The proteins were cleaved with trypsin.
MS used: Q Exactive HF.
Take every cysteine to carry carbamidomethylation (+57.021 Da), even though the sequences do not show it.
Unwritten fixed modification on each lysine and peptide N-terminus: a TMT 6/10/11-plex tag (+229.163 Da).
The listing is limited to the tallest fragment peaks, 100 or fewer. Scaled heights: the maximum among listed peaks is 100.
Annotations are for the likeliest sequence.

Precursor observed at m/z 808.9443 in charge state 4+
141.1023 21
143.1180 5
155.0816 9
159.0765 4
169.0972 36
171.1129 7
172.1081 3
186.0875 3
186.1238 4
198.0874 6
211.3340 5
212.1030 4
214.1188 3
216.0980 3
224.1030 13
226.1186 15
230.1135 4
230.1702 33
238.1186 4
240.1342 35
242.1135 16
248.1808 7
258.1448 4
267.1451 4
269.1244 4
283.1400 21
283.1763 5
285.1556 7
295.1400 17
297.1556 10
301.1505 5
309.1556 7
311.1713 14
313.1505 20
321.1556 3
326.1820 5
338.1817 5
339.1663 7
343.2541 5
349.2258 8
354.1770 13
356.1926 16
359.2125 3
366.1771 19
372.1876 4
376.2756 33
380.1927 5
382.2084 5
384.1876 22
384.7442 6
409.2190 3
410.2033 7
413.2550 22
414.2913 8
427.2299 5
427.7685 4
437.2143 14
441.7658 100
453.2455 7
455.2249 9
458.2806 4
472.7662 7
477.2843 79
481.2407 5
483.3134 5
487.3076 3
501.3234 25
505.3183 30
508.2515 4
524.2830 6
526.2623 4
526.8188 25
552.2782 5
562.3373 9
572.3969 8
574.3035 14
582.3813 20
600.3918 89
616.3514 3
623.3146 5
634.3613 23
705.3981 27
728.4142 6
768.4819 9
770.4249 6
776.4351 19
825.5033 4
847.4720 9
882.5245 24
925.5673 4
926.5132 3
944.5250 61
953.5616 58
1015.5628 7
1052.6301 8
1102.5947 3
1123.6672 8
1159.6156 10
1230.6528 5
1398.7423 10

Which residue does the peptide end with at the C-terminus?
K = lysine.

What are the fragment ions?
ion	m/z
y1	376.2756
y2	505.3183
y3	634.3613
y4	705.3981
y5	776.4351
y6	847.4720
y7	944.5250
y7++	472.7662
y8	1015.5628
y9	1102.5947
y10	1159.6156
y11	1230.6528
y13	1398.7423
b1	343.2541
b2	414.2913
b3	501.3234
b4	600.3918
b6	768.4819
b7	825.5033
b8	882.5245
b9	953.5616
b10	1052.6301
b11	1123.6672
y2-H2O	487.3076
y3-H2O	616.3514
y7-H2O	926.5132
b3-H2O	483.3134
b4-H2O	582.3813
a4	572.3969
a9	925.5673
internal AGG	186.0875
internal GSA-H2O	198.0874
internal SAA-H2O	212.1030
internal AAA	214.1188
internal GSA	216.0980
internal PGS-H2O	224.1030
internal PAG	226.1186
internal SAA	230.1135
internal AAP	240.1342
internal PGS	242.1135
internal ASV	258.1448
internal PAGG	283.1400
internal GGAV	285.1556
internal AAPG	297.1556
internal AAPA	311.1713
internal APGS	313.1505
internal PAGGA	354.1770
internal PGSAA	384.1876
internal PAGGAV	453.2455
internal PAAGSA	455.2249
internal PGSAAP	481.2407
cleaved tag	230.1702

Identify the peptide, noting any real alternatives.
1. LASVPAGGAVAVSAAPGSAAPAAGSAPAAAEEK 0.99